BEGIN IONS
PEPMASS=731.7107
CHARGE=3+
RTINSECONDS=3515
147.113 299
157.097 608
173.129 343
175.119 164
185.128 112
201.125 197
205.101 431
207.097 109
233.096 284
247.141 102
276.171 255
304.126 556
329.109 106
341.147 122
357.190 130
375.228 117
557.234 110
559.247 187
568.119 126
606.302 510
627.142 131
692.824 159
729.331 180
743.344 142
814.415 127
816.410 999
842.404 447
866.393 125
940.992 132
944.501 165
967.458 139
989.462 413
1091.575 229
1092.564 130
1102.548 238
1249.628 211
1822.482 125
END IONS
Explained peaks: y1 (147.113), b5 (559.247), b7 (743.344), y7 (816.410), b8 (842.404), y8 (944.501), b17++ (967.458), b9 (989.462), y9 (1091.575), b10 (1102.548), b11 (1249.628)
Best candidate: RSDAEPSVFLFKPSDEQLK (very high)
Modifications: none
Molecular formula: C98H153N25O32
Calculated mass: 2192.1113 Da
Error: -0.5 ppm
Share of listed intensity explained: 39%
Protein: IGK protein (IGK, Q05B55)
Location: 133-151
Protein's organism: Bos taurus
Precursor neutral mass: 2192.110 Da
Order not fixed by the main ion series: R1-E5, P6-S7, P13-Q17

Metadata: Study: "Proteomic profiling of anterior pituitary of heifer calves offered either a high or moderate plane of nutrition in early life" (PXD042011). Origin (species): Bos taurus. Experimental condition: material: anterior pituitary; treatment: high plane of nutrition; time: 21 weeks of age. Protein cleavage by trypsin. Fragmentation by HCD; spectra measured on Q Exactive HF.